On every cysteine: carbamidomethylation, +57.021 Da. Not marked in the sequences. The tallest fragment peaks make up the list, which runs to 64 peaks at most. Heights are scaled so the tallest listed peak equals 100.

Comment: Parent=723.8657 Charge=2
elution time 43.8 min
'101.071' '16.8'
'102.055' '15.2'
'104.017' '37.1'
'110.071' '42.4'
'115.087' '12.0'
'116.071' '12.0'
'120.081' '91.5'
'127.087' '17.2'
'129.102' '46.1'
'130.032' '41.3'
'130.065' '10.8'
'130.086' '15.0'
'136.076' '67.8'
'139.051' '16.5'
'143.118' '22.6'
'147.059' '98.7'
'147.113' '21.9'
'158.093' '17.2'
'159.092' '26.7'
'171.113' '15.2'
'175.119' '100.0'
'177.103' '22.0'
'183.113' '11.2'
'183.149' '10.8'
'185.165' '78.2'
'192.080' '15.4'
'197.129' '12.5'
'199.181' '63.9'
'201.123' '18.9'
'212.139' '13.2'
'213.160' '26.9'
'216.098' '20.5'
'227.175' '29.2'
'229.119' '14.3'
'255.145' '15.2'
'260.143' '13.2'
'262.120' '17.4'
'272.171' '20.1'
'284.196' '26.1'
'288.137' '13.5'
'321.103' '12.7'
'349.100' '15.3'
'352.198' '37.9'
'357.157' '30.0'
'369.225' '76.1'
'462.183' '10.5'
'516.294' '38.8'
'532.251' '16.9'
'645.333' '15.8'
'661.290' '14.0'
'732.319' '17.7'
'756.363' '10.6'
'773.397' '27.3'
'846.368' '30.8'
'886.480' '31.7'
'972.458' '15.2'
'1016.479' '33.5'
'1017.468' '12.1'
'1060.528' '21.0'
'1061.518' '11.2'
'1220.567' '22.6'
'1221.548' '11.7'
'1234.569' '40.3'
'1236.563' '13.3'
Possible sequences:
1) LLGFGINAENNER [0.45]
2) LIGFGINAENNER [0.45]
These differ only by I and L, which have the same mass.
Measured neutral mass: 1445.717 Da
Peak annotations, assuming the first: immonium E at 102.06 | immonium F at 120.08 | y1-NH3 at 158.09 | y1 at 175.12 | a2 at 199.18 | b2 at 227.18 | int GFG at 262.12 | b3 at 284.20 | y4 at 532.25 | y5 at 661.29 | y6 at 732.32 | y7 at 846.37 | y9 at 1016.48 | y11 at 1220.57

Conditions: The digestion used trypsin. Fragmentation method: HCD.